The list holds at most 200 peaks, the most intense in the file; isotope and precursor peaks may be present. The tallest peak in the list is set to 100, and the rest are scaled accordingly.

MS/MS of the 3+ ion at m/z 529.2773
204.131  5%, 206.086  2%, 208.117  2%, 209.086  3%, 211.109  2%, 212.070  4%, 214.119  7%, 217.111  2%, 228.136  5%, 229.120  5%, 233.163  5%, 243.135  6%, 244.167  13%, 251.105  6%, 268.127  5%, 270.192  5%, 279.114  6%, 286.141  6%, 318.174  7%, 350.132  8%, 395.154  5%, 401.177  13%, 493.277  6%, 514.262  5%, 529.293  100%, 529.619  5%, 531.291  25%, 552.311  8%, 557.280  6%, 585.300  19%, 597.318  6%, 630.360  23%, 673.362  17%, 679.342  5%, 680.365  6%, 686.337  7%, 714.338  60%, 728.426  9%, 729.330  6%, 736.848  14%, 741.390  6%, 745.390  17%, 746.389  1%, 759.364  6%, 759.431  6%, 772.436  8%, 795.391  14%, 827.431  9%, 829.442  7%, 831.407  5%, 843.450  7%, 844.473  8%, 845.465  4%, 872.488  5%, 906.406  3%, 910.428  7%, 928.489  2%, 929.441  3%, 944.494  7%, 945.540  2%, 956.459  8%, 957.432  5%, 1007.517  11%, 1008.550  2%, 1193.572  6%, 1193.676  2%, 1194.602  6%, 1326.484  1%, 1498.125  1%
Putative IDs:
1) REDIAEIEVVNNGK: 99%
Mods: none
Formula: C66H112N20O25
Error: -0.4 ppm
Measured neutral mass: 1584.810 Da
Order taken from the database: R1-D3, V10-N11, G13-K14
What each peak is:
| m/z | ion |
|---|---|
| 204.131 | y(2) |
| 318.174 | y(3) |
| 401.177 | b(3) |
| 514.262 | b(4) |
| 531.291 | y(5) |
| 585.300 | b(5) |
| 630.360 | y(6) |
| 714.338 | b(6) |
| 741.390 | y(7)-H2O |
| 827.431 | b(7) |
| 872.488 | y(8) |
| 956.459 | b(8) |

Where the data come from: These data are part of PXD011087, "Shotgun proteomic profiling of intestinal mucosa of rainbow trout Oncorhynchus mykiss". Organism of origin: Oncorhynchus mykiss. Posterior intestinal mucosa scraped, pooled from 3 fish, lysed in urea/thiourea/CHAPS buffer, FASP digestion with trypsin/Lys-C, iRT peptides spiked; microflow C18 LC on TripleTOF 5600+, information-dependent acquisition (Top-40) for library, SWATH for quantification. Cleaved with trypsin. Instrument = TripleTOF 5600.